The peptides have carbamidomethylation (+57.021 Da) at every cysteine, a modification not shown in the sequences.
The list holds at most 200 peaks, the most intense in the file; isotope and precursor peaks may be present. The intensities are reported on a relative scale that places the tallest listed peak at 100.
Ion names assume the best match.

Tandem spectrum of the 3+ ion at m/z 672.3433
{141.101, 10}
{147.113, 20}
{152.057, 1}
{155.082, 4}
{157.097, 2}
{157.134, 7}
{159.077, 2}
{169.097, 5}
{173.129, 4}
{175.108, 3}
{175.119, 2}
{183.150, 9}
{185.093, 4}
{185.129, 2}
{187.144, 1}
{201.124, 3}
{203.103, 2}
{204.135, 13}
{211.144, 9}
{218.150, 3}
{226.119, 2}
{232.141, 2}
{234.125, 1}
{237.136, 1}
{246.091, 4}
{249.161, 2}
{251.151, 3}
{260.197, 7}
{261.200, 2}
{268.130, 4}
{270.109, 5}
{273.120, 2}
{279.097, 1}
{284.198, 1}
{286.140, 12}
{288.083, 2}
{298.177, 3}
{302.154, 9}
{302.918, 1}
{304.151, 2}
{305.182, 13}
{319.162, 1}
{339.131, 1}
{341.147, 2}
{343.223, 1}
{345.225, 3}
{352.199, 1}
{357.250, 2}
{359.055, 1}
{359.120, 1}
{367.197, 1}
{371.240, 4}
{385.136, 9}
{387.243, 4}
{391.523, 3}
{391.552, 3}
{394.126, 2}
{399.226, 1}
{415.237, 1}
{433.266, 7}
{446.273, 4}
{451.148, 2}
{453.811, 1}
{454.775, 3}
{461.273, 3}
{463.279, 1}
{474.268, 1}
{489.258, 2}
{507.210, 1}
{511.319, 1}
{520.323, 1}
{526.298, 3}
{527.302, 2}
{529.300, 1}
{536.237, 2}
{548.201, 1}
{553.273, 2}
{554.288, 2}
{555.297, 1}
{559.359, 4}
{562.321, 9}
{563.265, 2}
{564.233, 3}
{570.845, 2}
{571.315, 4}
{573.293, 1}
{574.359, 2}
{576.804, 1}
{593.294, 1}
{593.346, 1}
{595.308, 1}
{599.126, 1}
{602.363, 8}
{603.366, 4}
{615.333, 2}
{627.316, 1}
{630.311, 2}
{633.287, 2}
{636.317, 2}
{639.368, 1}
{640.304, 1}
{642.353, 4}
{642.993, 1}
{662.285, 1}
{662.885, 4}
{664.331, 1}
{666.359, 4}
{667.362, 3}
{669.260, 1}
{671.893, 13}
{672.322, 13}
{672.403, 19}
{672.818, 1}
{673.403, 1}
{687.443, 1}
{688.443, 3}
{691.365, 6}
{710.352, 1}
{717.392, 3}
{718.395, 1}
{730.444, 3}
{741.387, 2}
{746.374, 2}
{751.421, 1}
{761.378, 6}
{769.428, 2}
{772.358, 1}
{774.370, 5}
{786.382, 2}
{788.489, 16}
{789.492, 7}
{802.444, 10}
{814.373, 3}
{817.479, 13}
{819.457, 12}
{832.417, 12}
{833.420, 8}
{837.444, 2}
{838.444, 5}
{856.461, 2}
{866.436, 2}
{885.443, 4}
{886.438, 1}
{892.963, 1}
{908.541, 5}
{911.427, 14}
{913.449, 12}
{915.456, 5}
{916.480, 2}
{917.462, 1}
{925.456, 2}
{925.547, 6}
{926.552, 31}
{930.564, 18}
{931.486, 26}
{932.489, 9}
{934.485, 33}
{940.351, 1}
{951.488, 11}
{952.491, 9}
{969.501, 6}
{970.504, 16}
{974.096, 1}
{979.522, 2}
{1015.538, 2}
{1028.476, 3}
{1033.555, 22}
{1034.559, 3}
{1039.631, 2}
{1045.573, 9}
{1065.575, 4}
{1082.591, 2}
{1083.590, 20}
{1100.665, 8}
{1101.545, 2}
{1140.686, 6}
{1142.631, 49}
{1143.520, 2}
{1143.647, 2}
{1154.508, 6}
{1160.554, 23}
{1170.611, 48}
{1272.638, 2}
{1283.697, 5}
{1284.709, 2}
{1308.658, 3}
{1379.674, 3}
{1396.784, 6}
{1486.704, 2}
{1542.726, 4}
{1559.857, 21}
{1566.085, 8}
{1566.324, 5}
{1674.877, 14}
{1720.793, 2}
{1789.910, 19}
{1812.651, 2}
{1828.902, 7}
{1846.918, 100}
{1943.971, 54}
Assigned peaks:
m/z 147.113: y1
m/z 204.135: y2
m/z 305.182: y3
m/z 461.273: y5
m/z 562.321: y6
m/z 691.365: y7
m/z 819.457: y8
m/z 934.485: y9
m/z 1033.555: y10
m/z 1170.611: y11
m/z 1283.697: y12
m/z 642.353: y12²⁺
m/z 1396.784: y13
m/z 1559.857: y14
m/z 1674.877: y15
m/z 1789.910: y16
m/z 1846.918: y17
m/z 1943.971: y18
m/z 169.097: b2
m/z 226.119: b3
m/z 341.147: b4
m/z 916.480: y9-H2O
m/z 917.462: y9-NH3
m/z 1015.538: y10-H2O
m/z 576.804: y11-H2O²⁺
m/z 1828.902: y17-H2O
m/z 915.456: y17-NH3²⁺
m/z 141.101: a2
m/z 155.082: int(PG)
m/z 157.097: int(GV)
m/z 159.077: int(TG)
m/z 173.129: int(VT-CO)
m/z 201.124: int(VT)
m/z 237.136: int(HV)
m/z 251.151: int(LH)
m/z 270.109: int(PGN[Deamidated])
m/z 279.097: int(DY)
m/z 288.083: int(GN[Deamidated]D)
m/z 385.136: int(PGN[Deamidated]D)
m/z 394.126: int(N[Deamidated]DY)
m/z 451.148: int(GN[Deamidated]DY)
m/z 507.210: int(N[Deamidated]DYL)
m/z 527.302: int(YLLH)
m/z 548.201: int(PGN[Deamidated]DY)
m/z 1034.559: y10 13C
m/z 1284.709: y12 13C
Proposed sequence: APGN[Deamidated]DYLLHVDKETGVTGK, 0.75; or APGNDYLLHVDKETGVTGK selected as M+1, 0.10
Deamidation and a 13C precursor both add about 1 Da.

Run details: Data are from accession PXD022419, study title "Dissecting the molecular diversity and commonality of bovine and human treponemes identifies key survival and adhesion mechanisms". The sample: organism: Treponema phagedenis; material: cell pellet. The proteins had been digested by trypsin. Mass spectrometer: Q Exactive.